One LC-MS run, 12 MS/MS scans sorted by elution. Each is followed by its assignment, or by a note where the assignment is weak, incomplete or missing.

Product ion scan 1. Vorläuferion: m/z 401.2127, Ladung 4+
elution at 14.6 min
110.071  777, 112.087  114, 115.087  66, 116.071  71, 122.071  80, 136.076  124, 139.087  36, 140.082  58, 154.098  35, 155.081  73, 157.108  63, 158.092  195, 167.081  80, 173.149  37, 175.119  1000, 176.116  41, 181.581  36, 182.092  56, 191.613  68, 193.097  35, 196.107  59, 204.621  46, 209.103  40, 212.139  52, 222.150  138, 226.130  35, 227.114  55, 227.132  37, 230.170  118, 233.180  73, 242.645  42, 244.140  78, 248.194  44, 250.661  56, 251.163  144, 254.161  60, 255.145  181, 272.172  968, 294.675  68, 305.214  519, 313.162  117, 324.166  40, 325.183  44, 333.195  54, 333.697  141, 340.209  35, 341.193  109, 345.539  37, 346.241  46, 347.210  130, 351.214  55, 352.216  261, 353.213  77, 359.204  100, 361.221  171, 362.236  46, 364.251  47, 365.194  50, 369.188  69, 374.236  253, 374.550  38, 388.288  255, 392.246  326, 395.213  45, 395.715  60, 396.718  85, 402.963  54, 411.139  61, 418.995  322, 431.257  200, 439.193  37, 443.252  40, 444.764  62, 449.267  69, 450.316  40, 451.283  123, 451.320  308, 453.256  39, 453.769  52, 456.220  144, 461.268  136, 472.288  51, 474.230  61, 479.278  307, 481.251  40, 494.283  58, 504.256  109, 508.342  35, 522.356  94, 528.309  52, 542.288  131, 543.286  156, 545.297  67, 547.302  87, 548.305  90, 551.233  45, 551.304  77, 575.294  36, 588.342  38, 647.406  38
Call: [+304.2071]-SSHK[+304.2071]DS[+79.9663]PR (85%); [+304.2071]-SS[+79.9663]HK[+304.2071]DSPR (10%)
Same sequence; the site is what is uncertain.
Share of listed intensity explained: 44%; Order not shown by the fragments: H3-S6
Identified fragments (first sequence): {"imm(H)": 110.071, "imm(R-NH3)": 112.087, "y1-H2O+": 157.108, "y1-NH3+": 158.092, "y1+": 175.119, "y2-H2O+": 254.161, "y2-NH3+": 255.145, "y2+": 272.172, "intact tag": 305.214, "y3-H3PO4+": 341.193, "a1+": 364.251, "b1+": 392.246, "parent-H2O++++": 396.718, "y5-H3PO4++": 444.764, "a2+": 451.283, "y4-H3PO4+": 456.220, "b2-H2O+": 461.268, "b2+": 479.278, "a3+": 588.342}

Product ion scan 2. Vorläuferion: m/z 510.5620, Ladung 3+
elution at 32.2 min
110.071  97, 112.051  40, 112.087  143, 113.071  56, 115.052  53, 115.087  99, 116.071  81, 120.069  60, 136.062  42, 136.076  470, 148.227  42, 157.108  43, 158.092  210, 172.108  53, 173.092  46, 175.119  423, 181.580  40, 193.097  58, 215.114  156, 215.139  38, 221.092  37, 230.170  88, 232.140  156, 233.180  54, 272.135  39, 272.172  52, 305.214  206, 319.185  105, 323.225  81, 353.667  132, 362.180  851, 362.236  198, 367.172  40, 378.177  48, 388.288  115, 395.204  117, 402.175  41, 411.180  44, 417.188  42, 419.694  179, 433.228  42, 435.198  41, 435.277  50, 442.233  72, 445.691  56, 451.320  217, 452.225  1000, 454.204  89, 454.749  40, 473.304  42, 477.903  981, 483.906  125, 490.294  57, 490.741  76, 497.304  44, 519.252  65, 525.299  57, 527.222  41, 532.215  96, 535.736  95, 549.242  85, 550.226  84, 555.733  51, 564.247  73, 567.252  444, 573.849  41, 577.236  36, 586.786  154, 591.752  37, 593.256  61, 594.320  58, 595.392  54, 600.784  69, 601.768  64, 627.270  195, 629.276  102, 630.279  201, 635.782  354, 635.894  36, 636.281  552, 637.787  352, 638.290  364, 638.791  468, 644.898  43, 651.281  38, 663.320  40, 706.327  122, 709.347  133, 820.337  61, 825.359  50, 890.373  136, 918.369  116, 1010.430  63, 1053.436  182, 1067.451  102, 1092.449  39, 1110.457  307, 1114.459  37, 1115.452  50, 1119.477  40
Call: [+304.2071]-GYS[+79.9663]DRDGYGR (99%)
Share of listed intensity explained: 51%; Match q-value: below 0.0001; Order not shown by the fragments: none
Identified fragments: {"imm(R-NH3)": 112.087, "imm(Y)": 136.076, "y1-H2O+": 157.108, "y1-NH3+": 158.092, "y1+": 175.119, "GY-CO internal": 193.097, "y2-NH3+": 215.114, "GY internal": 221.092, "y2+": 232.140, "DR internal": 272.135, "intact tag": 305.214, "y6-NH3++": 353.667, "y6++": 362.180, "b1+": 362.236, "y3-NH3+": 378.177, "y3+": 395.204, "y7-NH3++": 411.180, "y7++": 419.694, "b5-H3PO4++": 433.228, "y4-NH3+": 435.198, "y4+": 452.225, "y8-H3PO4++": 454.204, "parent-H3PO4+++": 477.903, "b6-H3PO4++": 490.741, "a2+": 497.304, "b7-H3PO4++": 519.252, "b2+": 525.299, "y9-H3PO4++": 535.736, "y5-H2O+": 549.242, "y5-NH3+": 550.226, "y5+": 567.252, "b3-H3PO4+": 594.320, "b8-H3PO4++": 600.784, "y6-NH3+": 706.327, "b4-H3PO4+": 709.347}

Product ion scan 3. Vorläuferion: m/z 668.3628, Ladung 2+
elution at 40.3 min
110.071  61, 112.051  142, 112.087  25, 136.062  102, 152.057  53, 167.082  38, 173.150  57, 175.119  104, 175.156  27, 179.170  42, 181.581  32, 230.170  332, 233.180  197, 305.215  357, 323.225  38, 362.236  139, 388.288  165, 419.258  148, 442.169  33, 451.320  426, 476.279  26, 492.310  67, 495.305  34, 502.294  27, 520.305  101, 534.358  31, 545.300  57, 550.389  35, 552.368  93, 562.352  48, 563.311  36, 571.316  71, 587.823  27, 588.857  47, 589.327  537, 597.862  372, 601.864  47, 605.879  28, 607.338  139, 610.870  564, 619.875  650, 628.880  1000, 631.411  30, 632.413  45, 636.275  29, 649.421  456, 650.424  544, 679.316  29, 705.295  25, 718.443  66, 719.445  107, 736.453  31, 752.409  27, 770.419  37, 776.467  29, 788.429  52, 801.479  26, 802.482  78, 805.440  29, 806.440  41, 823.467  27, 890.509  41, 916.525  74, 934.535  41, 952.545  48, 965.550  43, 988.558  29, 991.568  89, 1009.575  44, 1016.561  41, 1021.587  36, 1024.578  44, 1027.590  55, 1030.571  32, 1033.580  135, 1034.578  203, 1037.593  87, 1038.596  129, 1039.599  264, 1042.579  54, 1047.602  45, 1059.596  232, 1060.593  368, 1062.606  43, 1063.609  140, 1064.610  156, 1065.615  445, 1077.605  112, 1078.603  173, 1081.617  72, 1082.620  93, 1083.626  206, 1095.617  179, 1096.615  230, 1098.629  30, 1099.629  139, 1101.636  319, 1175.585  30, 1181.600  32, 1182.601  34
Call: [+304.2071]-GGTS[+79.9663]PTK[+304.2071] (98%)
Share of listed intensity explained: 19%; Order not shown by the fragments: none
Identified fragments: {"intact tag": 305.215, "b1+": 362.236, "b2+": 419.258, "y1+": 451.320, "a3+": 492.310, "b3-H2O+": 502.294, "b3+": 520.305, "y2-H2O+": 534.358, "y2+": 552.368, "b4-H3PO4+": 589.327, "y3-H2O+": 631.411, "y3+": 649.421, "y4-H3PO4+": 718.443}

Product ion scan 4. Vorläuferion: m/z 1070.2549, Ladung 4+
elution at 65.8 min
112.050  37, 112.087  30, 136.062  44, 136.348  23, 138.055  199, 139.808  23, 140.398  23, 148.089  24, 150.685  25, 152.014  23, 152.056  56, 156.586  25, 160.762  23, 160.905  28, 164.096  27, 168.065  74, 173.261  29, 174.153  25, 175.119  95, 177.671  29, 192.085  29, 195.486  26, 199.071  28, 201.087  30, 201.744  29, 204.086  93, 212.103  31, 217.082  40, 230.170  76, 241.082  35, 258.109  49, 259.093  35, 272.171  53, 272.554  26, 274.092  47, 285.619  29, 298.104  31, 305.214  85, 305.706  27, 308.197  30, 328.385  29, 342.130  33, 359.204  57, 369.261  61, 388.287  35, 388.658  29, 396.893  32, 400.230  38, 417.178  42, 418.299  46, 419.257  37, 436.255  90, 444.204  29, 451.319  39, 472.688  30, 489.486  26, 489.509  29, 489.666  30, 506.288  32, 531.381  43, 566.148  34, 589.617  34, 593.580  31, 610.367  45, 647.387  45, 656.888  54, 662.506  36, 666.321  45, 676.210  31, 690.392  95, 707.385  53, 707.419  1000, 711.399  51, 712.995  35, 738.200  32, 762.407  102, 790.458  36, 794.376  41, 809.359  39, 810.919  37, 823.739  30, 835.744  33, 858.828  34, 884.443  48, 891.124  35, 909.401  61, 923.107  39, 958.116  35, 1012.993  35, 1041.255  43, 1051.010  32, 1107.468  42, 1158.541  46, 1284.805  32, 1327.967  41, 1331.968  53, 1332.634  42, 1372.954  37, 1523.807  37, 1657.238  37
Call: [+304.2071]-K[+304.2071]LNSSSSSSSNSSNEREDFDSTSSSSST[+79.9663]PPLQPR (15%); [+304.2071]-K[+304.2071]LNSSSSS[+79.9663]SSNSSNEREDFDSTSSSSSTPPLQPR (15%); [+304.2071]-K[+304.2071]LNSSSSSS[+79.9663]SNSSNEREDFDSTSSSSSTPPLQPR (15%); [+304.2071]-K[+304.2071]LNSSSSSSS[+79.9663]NSSNEREDFDSTSSSSSTPPLQPR (10%)
Same sequence; the site is what is uncertain.
Identified fragments (first sequence): {"imm(R-NH3)": 112.087, "y1+": 175.119, "y2+": 272.171, "intact tag": 305.214, "PPL internal": 308.197, "b1++": 369.261, "y3+": 400.230, "PPLQ internal": 436.255, "y5+": 610.367, "b7++": 656.888, "y6-NH3+": 690.392, "y6+": 707.419, "y7-H3PO4+": 790.458, "b18+++": 835.744, "b20+++": 923.107}

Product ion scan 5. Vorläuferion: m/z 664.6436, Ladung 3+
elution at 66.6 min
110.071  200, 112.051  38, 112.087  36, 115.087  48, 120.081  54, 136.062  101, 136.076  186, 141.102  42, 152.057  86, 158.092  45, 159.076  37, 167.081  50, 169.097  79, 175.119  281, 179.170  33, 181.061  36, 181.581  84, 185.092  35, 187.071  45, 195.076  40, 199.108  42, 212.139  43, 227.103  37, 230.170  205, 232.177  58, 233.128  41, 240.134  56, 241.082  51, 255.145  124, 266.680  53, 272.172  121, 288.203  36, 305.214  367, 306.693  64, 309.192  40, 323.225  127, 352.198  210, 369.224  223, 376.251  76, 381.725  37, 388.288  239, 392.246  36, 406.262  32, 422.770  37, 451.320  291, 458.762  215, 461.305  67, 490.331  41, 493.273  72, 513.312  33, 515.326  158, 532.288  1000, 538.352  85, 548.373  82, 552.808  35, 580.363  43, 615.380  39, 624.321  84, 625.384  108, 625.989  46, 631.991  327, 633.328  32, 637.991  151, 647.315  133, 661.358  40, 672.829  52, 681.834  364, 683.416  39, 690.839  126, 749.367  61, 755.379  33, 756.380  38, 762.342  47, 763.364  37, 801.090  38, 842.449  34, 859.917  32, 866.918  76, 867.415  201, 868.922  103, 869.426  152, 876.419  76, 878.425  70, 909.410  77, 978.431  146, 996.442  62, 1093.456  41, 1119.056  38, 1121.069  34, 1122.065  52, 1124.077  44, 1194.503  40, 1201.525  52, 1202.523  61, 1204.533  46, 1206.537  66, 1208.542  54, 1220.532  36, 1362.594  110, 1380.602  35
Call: [+304.2071]-ARPATDS[+79.9663]FDDYPPR (95%); [+304.2071]-ARPAT[+79.9663]DSFDDYPPR (5%)
Same sequence; the site is what is uncertain.
Share of listed intensity explained: 51%; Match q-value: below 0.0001; Order not shown by the fragments: P3-D6
Identified fragments (first sequence): {"imm(R-NH3)": 112.087, "imm(F)": 120.081, "imm(Y)": 136.076, "PA-CO internal": 141.102, "y1-NH3+": 158.092, "PA internal": 169.097, "y1+": 175.119, "y2-NH3+": 255.145, "b2++": 266.680, "y2+": 272.172, "intact tag": 305.214, "b3-NH3++": 306.693, "y3-NH3+": 352.198, "y3+": 369.224, "b1+": 376.251, "b5-H2O++": 392.246, "b6++": 458.762, "b7-H3PO4++": 493.273, "b2-NH3+": 515.326, "y4+": 532.288, "b9-H3PO4++": 624.321, "parent-H3PO4+++": 631.991, "y5+": 647.315, "b10-H3PO4++": 681.834, "b4-NH3+": 683.416, "y6+": 762.342, "b11-H3PO4++": 763.364, "y7+": 909.410, "y8-H3PO4+": 978.431, "y9-H3PO4+": 1093.456, "y10-H3PO4+": 1194.503, "y12-H3PO4+": 1362.594}

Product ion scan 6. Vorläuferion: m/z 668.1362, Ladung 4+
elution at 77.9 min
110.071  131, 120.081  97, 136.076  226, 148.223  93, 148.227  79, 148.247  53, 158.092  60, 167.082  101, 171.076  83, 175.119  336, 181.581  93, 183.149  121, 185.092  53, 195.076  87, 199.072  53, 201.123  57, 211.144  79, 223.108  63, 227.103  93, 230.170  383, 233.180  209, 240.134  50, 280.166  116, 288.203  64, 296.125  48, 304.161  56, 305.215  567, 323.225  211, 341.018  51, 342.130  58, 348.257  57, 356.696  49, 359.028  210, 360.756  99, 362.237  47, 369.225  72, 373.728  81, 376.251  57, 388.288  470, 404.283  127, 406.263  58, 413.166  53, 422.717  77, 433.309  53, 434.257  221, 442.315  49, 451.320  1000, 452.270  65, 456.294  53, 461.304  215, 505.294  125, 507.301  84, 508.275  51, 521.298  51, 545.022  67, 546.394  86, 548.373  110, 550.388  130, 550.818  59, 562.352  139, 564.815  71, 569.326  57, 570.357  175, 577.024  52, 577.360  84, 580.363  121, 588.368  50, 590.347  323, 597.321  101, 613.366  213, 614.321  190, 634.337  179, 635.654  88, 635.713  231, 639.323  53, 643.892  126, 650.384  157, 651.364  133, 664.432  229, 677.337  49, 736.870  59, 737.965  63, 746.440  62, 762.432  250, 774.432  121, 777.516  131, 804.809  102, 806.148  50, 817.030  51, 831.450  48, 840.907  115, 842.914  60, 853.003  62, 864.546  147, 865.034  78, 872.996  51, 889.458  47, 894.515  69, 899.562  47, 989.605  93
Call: [+304.2071]-GVEPSPS[+79.9663]PIK[+304.2071]PGDIK[+304.2071]R (90%)
Share of listed intensity explained: 18%; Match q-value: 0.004; Order not shown by the fragments: P4-S5, P6-K10, P11-D13, I14-K15
Identified fragments: {"y1-NH3+": 158.092, "y1+": 175.119, "intact tag": 305.215, "y3++": 360.756, "b1+": 362.237, "a2+": 433.309, "b2+": 461.304, "a3+": 562.352, "b3+": 590.347, "a5+": 746.440, "b5+": 774.432, "y11-H3PO4++": 899.562, "y6+": 989.605}

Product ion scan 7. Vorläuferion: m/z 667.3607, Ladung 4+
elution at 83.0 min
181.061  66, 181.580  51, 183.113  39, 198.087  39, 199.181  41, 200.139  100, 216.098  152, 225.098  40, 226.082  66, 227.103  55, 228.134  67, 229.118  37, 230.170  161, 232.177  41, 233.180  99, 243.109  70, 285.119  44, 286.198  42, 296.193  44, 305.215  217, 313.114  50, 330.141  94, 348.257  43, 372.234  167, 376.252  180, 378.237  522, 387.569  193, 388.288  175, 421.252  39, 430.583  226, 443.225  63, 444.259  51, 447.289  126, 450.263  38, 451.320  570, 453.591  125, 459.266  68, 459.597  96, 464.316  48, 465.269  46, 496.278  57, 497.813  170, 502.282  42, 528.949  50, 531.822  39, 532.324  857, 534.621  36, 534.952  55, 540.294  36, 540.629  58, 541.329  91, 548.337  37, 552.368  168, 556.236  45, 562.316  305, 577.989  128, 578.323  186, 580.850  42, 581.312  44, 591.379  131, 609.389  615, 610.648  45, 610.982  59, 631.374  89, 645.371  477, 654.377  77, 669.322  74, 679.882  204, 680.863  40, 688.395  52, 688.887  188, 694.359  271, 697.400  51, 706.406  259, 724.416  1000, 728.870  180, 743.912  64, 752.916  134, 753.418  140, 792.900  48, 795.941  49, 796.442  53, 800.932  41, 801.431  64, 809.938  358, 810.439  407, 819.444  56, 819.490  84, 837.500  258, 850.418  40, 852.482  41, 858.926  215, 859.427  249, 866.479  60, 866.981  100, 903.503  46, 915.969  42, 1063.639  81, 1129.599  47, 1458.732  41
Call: [+304.2071]-AADK[+304.2071]S[+79.9663]PESQNLIDGTK[+304.2071] (99%)
Share of listed intensity explained: 67%; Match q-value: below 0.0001; Order not shown by the fragments: P6-E7, S8-N10
Identified fragments: {"SQ-H2O internal": 198.087, "NL-CO internal": 200.139, "SQ internal": 216.098, "PE internal": 227.103, "NL internal": 228.134, "ID internal": 229.118, "QN internal": 243.109, "y3-H2O++": 296.193, "intact tag": 305.215, "SQN internal": 330.141, "a1+": 348.257, "b1+": 376.252, "SQNL internal": 443.225, "b2+": 447.289, "y1+": 451.320, "b4++": 497.813, "b5-H3PO4++": 532.324, "DK[+304.2071] internal": 548.337, "y2+": 552.368, "PESQN internal": 556.236, "b3+": 562.316, "b6-H3PO4++": 580.850, "b5++": 581.312, "y3-H2O+": 591.379, "y3+": 609.389, "b7-H3PO4++": 645.371, "PESQNL internal": 669.322, "b8-H3PO4++": 688.887, "b7++": 694.359, "y4-H2O+": 706.406, "y4+": 724.416, "b8-H2O++": 728.870, "b9-H3PO4++": 752.916, "y11++": 753.418, "b9-H2O++": 792.900, "b10-H3PO4++": 809.938, "b10-H3PO4++ 13C": 810.439, "y5-H2O+": 819.490, "y5+": 837.500, "b10-NH3++": 850.418, "b10++": 858.926, "b10++ 13C": 859.427, "b11-H3PO4++": 866.479, "b11-H3PO4++ 13C": 866.981, "b5-H3PO4+": 1063.639}

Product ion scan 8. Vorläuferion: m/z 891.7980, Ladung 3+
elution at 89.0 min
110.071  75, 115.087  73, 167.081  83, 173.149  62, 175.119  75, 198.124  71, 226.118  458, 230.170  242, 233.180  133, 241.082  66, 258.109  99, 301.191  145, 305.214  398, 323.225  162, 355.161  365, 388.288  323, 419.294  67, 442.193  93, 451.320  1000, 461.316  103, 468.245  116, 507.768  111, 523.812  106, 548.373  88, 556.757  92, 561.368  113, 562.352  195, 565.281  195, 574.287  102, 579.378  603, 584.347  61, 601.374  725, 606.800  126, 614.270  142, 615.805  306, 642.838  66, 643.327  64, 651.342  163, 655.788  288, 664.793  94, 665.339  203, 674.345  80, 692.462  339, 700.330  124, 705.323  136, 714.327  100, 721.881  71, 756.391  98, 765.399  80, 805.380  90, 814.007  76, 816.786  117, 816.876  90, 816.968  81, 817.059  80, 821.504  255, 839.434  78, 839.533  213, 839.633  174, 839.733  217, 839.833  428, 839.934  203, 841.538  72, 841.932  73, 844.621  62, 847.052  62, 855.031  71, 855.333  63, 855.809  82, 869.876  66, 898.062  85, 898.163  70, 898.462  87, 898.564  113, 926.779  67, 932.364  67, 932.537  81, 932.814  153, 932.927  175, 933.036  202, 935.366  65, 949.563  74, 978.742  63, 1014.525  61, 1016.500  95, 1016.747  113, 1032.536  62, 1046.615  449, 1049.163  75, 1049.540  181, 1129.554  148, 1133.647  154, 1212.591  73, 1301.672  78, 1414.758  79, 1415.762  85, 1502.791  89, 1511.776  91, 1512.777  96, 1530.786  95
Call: [+304.2071]-RAS[+79.9663]PNSDDTVLSPQELQK[+304.2071] (98%)
Share of listed intensity explained: 54%; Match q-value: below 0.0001; Order not shown by the fragments: A2-D7
Identified fragments: {"PQ-CO internal": 198.124, "PQ internal": 226.118, "QE internal": 258.109, "b3-H3PO4++": 301.191, "intact tag": 305.214, "PQE internal": 355.161, "SPQE internal": 442.193, "y1+": 451.320, "b1+": 461.316, "PQEL internal": 468.245, "b7-H3PO4++": 507.768, "y6++": 523.812, "b7++": 556.757, "y2-H2O+": 561.368, "y2-NH3+": 562.352, "b8-H3PO4++": 565.281, "y2+": 579.378, "b3-H3PO4+": 601.374, "b8++": 614.270, "b9-H3PO4++": 615.805, "b9-H2O++": 655.788, "b9++": 664.793, "b10-H3PO4++": 665.339, "y3+": 692.462, "b10-H2O++": 705.323, "b10++": 714.327, "b11-H3PO4++": 721.881, "b12-H3PO4++": 765.399, "b12-H2O++": 805.380, "y4+": 821.504, "y5-NH3+": 932.537, "y5+": 949.563, "b7-H3PO4+": 1014.525, "y6+": 1046.615, "b8-H3PO4+": 1129.554, "y7+": 1133.647}

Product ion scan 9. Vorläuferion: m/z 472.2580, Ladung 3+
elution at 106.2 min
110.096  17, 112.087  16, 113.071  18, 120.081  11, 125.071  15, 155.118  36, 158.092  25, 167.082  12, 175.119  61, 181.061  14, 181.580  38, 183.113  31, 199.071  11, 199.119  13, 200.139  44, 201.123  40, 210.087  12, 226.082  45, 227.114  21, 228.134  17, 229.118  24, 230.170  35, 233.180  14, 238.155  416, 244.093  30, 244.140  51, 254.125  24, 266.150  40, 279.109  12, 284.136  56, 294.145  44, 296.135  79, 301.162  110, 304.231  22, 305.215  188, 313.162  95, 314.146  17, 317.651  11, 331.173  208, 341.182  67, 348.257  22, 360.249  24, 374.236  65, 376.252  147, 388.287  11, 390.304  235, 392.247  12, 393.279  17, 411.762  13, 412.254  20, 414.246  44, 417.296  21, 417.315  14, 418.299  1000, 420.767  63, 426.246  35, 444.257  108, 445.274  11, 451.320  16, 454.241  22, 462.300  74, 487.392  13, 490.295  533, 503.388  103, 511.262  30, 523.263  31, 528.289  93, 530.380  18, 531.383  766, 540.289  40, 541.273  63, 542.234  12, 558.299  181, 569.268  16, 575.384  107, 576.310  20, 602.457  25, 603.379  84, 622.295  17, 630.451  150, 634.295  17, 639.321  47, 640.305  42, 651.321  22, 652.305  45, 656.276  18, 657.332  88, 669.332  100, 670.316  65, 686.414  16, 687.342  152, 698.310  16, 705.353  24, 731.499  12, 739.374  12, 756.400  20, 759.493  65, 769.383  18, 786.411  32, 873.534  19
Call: [+304.2071]-LIVENLSS[+79.9663]R (90%); [+304.2071]-LIVENLS[+79.9663]SR (5%)
Same sequence; the site is what is uncertain.
Share of listed intensity explained: 51%; Order not shown by the fragments: L6-S8
Identified fragments (first sequence): {"imm(R-NH3)": 112.087, "y1-NH3+": 158.092, "y1+": 175.119, "LS-H2O internal": 183.113, "NL-CO internal": 200.139, "LS internal": 201.123, "EN-H2O internal": 226.082, "NL internal": 228.134, "VE internal": 229.118, "EN internal": 244.093, "y2-H3PO4+": 244.140, "intact tag": 305.215, "y3-H3PO4+": 331.173, "a1+": 390.304, "b1+": 418.299, "y4-H3PO4+": 444.257, "a2+": 503.388, "b2+": 531.383, "y4+": 542.234, "y5-H3PO4+": 558.299, "a3+": 602.457, "b3+": 630.451, "y5+": 656.276, "y6-H3PO4+": 687.342, "a4+": 731.499, "b4+": 759.493, "y7-H3PO4+": 786.411, "b5+": 873.534}

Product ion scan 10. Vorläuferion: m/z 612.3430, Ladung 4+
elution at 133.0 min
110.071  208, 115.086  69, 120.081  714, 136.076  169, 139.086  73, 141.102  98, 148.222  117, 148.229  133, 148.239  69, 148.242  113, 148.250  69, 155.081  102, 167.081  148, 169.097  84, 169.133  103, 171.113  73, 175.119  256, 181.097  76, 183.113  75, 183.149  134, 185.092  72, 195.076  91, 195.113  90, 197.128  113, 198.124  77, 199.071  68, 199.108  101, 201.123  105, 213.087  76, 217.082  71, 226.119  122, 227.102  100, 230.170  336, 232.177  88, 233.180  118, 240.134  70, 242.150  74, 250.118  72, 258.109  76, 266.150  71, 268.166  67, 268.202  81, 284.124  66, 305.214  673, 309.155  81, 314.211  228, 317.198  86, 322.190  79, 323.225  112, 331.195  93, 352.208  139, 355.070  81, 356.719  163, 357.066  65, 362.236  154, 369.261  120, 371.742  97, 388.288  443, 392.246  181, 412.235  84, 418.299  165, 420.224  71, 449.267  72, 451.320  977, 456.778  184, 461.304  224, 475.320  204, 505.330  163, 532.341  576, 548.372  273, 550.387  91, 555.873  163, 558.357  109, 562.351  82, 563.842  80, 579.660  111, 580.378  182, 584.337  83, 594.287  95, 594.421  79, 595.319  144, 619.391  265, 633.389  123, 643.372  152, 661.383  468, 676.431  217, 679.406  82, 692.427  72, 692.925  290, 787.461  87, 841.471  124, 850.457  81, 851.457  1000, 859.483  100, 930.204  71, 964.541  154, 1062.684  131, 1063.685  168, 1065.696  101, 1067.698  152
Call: [+304.2071]-GIGFGDIFK[+304.2071]EGS[+79.9663]VK[+304.2071] (99%)
Share of listed intensity explained: 34%; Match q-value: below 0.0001; Order not shown by the fragments: G5-D6, F8-S12
Identified fragments: {"imm(F)": 120.081, "intact tag": 305.214, "b1+": 362.236, "y1+": 451.320, "b2+": 475.320, "b3+": 532.341, "y2+": 550.387, "y6-H3PO4++": 619.391, "y4-H3PO4+": 676.431, "b4+": 679.406, "y7-H3PO4++": 692.925, "b6+": 851.457, "b7+": 964.541}

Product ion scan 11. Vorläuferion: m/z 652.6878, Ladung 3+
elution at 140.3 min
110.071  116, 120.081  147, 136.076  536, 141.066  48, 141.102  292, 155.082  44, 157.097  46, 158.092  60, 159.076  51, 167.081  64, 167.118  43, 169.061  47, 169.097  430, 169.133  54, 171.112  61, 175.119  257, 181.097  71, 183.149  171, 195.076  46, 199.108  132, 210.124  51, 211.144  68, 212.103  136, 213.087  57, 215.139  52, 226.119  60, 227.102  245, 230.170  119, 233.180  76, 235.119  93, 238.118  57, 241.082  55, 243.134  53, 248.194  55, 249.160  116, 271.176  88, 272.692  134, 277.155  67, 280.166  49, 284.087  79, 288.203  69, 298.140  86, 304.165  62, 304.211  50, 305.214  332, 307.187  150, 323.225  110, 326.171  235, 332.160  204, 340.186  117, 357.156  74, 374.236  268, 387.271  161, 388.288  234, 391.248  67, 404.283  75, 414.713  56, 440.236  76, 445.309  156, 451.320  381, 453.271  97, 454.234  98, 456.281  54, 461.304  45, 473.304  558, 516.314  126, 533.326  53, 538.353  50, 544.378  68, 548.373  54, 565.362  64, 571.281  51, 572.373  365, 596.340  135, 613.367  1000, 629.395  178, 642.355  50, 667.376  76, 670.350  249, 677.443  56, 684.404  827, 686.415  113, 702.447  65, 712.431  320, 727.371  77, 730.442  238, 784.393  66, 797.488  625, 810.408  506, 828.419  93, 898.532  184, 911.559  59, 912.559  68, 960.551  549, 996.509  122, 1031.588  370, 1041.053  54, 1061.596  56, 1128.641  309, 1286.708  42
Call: [+304.2071]-S[+79.9663]VVGTPAYLAPEVLR (99%)
Share of listed intensity explained: 68%; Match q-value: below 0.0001; Order not shown by the fragments: S1-V2
Identified fragments: {"imm(Y)": 136.076, "GT-H2O internal": 141.066, "PA-CO internal": 141.102, "VG internal": 157.097, "y1-NH3+": 158.092, "GT internal": 159.076, "PA internal": 169.097, "TP-CO internal": 171.112, "y1+": 175.119, "TP-H2O internal": 181.097, "TP internal": 199.108, "PE internal": 227.102, "YL-CO internal": 249.160, "y2-NH3+": 271.176, "YL internal": 277.155, "y2+": 288.203, "APE internal": 298.140, "intact tag": 305.214, "y5++": 307.187, "PEV internal": 326.171, "PAY internal": 332.160, "y3+": 387.271, "b2-H3PO4+": 473.304, "y4+": 516.314, "b2+": 571.281, "b3-H3PO4+": 572.373, "y5-NH3+": 596.340, "y5+": 613.367, "b4-H3PO4+": 629.395, "a3+": 642.355, "y6-NH3+": 667.376, "b3+": 670.350, "y6+": 684.404, "b4+": 727.371, "b5-H3PO4+": 730.442, "y7+": 797.488, "b5-H2O+": 810.408, "b5+": 828.419, "b7-H3PO4+": 898.532, "y8+": 960.551, "b7+": 996.509, "y9+": 1031.588, "b8-H3PO4+": 1061.596, "y10+": 1128.641, "y12+": 1286.708}

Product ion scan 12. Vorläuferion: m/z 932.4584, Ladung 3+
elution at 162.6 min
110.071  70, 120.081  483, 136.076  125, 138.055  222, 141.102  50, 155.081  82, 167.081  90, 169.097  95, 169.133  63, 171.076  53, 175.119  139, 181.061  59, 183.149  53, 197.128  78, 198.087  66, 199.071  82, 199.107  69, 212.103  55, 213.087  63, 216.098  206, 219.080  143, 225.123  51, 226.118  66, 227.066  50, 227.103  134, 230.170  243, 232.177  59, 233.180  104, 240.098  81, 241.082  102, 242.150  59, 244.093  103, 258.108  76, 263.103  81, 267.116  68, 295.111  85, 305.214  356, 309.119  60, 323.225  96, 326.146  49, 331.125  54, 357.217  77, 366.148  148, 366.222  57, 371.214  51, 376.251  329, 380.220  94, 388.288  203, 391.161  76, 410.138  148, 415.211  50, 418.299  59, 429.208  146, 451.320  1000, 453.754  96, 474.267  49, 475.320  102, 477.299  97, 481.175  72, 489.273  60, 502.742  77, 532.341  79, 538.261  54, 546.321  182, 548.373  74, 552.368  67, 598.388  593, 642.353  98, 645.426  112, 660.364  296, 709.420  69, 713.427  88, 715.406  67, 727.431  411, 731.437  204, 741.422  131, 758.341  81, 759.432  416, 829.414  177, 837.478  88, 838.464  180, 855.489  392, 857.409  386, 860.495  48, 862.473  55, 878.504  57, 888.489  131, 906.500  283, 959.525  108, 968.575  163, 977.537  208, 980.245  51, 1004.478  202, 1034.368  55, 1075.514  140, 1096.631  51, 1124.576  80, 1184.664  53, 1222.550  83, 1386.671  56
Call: [+304.2071]-ATS[+79.9663]NVFAM[+15.9949]FDQSQIQEFK[+304.2071] (95%)
Share of listed intensity explained: 62%; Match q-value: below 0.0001; Order not shown by the fragments: S3-N4, F9-S12
Identified fragments: {"imm(F)": 120.081, "QS-H2O internal": 198.087, "QS internal": 216.098, "AM[+15.9949] internal": 219.080, "QE-H2O internal": 240.098, "QI internal": 242.150, "DQ internal": 244.093, "QE internal": 258.108, "FD internal": 263.103, "M[+15.9949]F-CO internal": 267.116, "M[+15.9949]F internal": 295.111, "intact tag": 305.214, "DQS internal": 331.125, "FAM[+15.9949] internal": 366.148, "b1+": 376.251, "FDQ internal": 391.161, "M[+15.9949]FD internal": 410.138, "y1+": 451.320, "b2+": 477.299, "AM[+15.9949]FD internal": 481.175, "b3-H3PO4+": 546.321, "y2+": 598.388, "b4-H3PO4+": 660.364, "y3-H2O+": 709.420, "y3+": 727.431, "b4+": 758.341, "b5-H3PO4+": 759.432, "a5+": 829.414, "y4-H2O+": 837.478, "y4-NH3+": 838.464, "y4+": 855.489, "b5+": 857.409, "b6-H3PO4+": 906.500, "y5+": 968.575, "b7-H3PO4+": 977.537, "b6+": 1004.478, "b7+": 1075.514, "y6+": 1096.631, "b8-H3PO4+": 1124.576, "b8+": 1222.550, "b10-H3PO4+": 1386.671}

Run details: Species sampled: Homo sapiens. The sample was digested using trypsin. MS/MS on Orbitrap Fusion Lumos, fragmentation by HCD.